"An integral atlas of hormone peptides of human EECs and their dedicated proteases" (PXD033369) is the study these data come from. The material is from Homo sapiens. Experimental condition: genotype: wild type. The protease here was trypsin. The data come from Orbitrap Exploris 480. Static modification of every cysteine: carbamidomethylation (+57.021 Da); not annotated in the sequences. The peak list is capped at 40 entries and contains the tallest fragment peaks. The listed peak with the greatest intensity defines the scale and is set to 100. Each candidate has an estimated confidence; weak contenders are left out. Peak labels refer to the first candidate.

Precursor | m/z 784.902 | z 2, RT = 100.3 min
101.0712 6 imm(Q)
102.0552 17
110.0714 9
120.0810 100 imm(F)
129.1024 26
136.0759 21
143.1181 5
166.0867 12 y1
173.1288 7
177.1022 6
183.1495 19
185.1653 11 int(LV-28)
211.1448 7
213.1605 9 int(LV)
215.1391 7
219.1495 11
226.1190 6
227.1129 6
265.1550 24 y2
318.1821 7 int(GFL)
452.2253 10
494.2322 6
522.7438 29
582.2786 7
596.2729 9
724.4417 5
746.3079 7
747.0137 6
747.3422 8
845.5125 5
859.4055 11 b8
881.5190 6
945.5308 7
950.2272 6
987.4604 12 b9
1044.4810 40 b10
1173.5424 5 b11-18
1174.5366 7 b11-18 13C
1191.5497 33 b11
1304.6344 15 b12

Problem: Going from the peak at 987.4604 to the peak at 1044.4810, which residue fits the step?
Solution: Gap of 57.0206 observed, consistent with residue mass 57.0215 for glycine (G).

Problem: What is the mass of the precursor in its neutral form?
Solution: Neutral mass = 2 × (m/z − 1.00728) = 1567.789 Da.

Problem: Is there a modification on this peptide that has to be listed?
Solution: No modifications to list.

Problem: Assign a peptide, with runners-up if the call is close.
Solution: LADQCTGLQGFLVF [strong, 90%]

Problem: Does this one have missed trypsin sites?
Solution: Zero.